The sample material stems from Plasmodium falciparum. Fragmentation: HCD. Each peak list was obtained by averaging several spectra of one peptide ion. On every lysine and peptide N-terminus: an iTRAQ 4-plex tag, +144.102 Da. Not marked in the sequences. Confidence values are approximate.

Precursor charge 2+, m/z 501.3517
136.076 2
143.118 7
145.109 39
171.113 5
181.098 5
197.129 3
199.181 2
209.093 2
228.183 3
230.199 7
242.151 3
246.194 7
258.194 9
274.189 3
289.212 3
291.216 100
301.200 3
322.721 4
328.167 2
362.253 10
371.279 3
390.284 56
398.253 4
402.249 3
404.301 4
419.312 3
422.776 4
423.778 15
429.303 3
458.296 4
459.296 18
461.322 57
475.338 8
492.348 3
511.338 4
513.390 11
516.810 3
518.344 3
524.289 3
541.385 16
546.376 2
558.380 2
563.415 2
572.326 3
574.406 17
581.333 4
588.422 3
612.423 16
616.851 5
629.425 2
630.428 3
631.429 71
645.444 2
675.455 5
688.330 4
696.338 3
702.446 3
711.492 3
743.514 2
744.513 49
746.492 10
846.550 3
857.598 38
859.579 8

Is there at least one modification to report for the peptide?
Negative.

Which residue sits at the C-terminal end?
Residue: lysine (K).

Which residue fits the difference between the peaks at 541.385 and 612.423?
That is a gap of 71.038, so it matches alanine (A) (residue mass 71.037).

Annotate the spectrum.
{"y1 +K": 291.216, "y2 +V": 390.284, "y3 +A": 461.322, "y4 +L": 574.406, "y5 +G": 631.429, "y6 +I": 744.513, "b1 +L": 258.194, "b2 +I": 371.279, "b4 +GL": 541.385, "b5 +A": 612.423, "b6 +V": 711.492, "y1-NH3": 274.189, "a1": 230.199, "a4": 513.390, "prec-H2O++": 492.348, "int(IG-CO)": 143.118, "int(IG)": 171.113, "int(GLA)": 242.151, "intact tag": 145.109}

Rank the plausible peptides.
LIGLAVK - secure, 99%

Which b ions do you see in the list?
b1, b2, b4, b5 and b6.

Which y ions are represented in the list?
y1, y2, y3, y4, y5 and y6.

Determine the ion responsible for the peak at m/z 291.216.
Ion: y1. m/z: 291.216. Corresponds to the last residue (K), charge 1+.